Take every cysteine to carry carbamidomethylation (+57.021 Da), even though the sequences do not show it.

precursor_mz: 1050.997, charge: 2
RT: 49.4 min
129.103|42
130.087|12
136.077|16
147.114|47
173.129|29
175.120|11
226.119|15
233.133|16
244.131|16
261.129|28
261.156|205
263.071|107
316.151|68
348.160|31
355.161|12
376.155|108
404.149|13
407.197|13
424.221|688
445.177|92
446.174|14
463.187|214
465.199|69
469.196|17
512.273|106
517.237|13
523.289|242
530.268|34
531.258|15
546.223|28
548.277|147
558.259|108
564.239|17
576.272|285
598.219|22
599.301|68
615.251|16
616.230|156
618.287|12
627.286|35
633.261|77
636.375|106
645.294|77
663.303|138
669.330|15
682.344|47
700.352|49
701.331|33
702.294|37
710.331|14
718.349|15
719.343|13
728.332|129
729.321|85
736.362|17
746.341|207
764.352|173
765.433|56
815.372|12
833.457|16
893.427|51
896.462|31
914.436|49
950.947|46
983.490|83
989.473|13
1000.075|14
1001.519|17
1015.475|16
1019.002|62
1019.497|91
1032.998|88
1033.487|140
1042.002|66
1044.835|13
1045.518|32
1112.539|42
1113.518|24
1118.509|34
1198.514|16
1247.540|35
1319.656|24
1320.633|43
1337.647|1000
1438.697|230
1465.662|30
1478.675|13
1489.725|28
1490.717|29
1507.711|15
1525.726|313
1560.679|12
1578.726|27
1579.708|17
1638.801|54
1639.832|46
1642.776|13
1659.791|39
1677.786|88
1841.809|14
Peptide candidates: {"SLDM[Oxidation]LSTPQESMELVYNK": 0.99}
PTMs: oxidation on M4
Bond coverage: 14 of 17
Observed mass: 2099.979 Da
Stretches of unproven order: S1-L2, P8-Q9, M12-E13
Fragment ions: 1337.647 -> y11+, 424.221 -> y3+, 1525.726 -> y13+, 576.272 -> b5+, 523.289 -> y4+, 1438.697 -> y12+, 463.187 -> b4+, 746.341 -> b7-H2O+, 261.156 -> y2+, 764.352 -> b7+, 548.277 -> a5+, 663.303 -> b6+, 558.259 -> b5-H2O+, 376.155 -> internal LDM[Oxidation], 263.071 -> internal DM[Oxidation], 512.273 -> b5-CH4SO+, 636.375 -> y5+, 445.177 -> b4-H2O+, 1019.497 -> precursor-CH4SO++ M+1, 1677.786 -> b15+, 983.490 -> y8+, 645.294 -> b6-H2O+, 316.151 -> b3+, 1042.002 -> precursor-H2O++, 1019.002 -> precursor-CH4SO++, 1638.801 -> y14+, 893.427 -> y15++, 700.352 -> b7-CH4SO+, 147.114 -> y1+, 950.947 -> y16++, 1320.633 -> y11-NH3+, 129.103 -> y1-H2O+, 1112.539 -> y9+, 1118.509 -> b10+, 896.462 -> y7+, 348.160 -> internal M[Oxidation]LS, 173.129 -> a2+, 261.129 -> internal M[Oxidation]L, 1578.726 -> b14+, 736.362 -> a7+, 244.131 -> y2-NH3+, 136.077 -> imm Y, 233.133 -> internal M[Oxidation]L-CO, 669.330 -> y11++, 1507.711 -> y13-H2O+, 226.119 -> internal PQ, 407.197 -> y3-NH3+, 989.473 -> b9+, 130.087 -> y1-NH3+, 355.161 -> internal PQE

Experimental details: Taxon: Homo sapiens. Fragmentation method: HCD.